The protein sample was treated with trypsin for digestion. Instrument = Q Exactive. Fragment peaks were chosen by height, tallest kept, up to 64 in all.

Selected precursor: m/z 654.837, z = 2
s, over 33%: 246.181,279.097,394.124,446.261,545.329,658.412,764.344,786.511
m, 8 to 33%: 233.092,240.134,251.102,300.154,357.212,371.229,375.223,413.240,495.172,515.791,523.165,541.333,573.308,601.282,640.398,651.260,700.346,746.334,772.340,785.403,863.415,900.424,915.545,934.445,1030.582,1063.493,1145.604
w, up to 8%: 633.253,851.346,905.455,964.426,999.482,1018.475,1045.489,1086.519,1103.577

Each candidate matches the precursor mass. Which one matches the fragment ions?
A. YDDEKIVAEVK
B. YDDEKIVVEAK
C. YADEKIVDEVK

A. In terms of matched b and y ions, the counts are 19 for A, 15 for B and 6 for C.

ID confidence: very high
Peak identities: 246.181 [y2], 375.223 [y3], 446.261 [y4], 545.329 [y5], 658.412 [y6], 786.511 [y7], 915.545 [y8], 1030.582 [y9], 515.791 [y9 2+], 1145.604 [y10], 573.308 [y10 2+], 279.097 [b2], 394.124 [b3], 523.165 [b4], 651.260 [b5], 764.344 [b6], 863.415 [b7], 934.445 [b8], 1063.493 [b9], 357.212 [y3-H2O], 640.398 [y6-H2O], 633.253 [b5-H2O], 746.334 [b6-H2O], 1045.489 [b9-H2O], 251.102 [a2], 495.172 [a4], 300.154 [internal VAE], 371.229 [internal EKI], 413.240 [internal IVAE]